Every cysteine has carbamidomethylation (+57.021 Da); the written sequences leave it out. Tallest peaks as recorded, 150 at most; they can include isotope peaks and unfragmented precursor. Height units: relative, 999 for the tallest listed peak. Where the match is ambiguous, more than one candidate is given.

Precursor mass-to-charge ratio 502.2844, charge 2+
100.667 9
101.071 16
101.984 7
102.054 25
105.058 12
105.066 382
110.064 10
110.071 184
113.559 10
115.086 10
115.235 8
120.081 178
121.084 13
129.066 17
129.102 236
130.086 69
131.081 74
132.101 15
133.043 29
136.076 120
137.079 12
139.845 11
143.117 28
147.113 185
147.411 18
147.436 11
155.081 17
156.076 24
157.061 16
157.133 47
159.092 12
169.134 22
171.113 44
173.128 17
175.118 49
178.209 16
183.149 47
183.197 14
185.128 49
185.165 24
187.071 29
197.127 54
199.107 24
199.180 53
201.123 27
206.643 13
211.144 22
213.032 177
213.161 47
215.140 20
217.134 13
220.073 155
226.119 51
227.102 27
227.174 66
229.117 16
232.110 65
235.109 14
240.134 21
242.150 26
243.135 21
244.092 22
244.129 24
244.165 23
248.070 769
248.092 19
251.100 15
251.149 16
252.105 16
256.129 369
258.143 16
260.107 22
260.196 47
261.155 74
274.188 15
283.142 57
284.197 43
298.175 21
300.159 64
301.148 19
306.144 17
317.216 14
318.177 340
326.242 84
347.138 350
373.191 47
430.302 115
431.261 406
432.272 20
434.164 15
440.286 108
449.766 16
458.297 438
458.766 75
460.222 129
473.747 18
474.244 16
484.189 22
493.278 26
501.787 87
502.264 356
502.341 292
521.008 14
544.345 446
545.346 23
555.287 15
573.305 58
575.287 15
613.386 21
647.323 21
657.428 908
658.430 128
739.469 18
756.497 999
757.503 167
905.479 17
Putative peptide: SCVLILGNK
Estimated confidence: 99%
Next best: n/a
Error: +1.0 ppm
Explained intensity: 59%
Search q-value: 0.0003
Neutral mass: 1002.554 Da
Specificity: one end was not made by the enzyme
Fragment annotation:
y1-H2O: 129.102
y1-NH3: 130.086
immonium C(cam): 133.043
internal LG-CO: 143.117
y1: 147.113
internal LG: 171.113
internal VL-CO: 185.165
internal LI-CO: 199.180
internal VL: 213.161
a2: 220.073
internal LI: 227.174
internal CV-CO: 232.110
y2-NH3: 244.129
b2: 248.070
internal CV: 260.107
y2: 261.155
internal ILG: 284.197
y3-NH3: 301.148
y3: 318.177
internal VLI: 326.242
b3: 347.138
internal CVL: 373.191
y4: 431.261
y4 isotope: 432.272
y8²⁺: 458.766
b4: 460.222
precursor-H2O²⁺: 493.278
y5: 544.345
y5 isotope: 545.346
b5: 573.305
y6: 657.428
y6 isotope: 658.430
y7-NH3: 739.469
y7: 756.497
y7 isotope: 757.503

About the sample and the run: Experimental condition: run type: standard; material: synthetic tryptic peptide pool. Fragmentation by HCD; spectra measured on Orbitrap Fusion ETD. Material: synthetic peptides.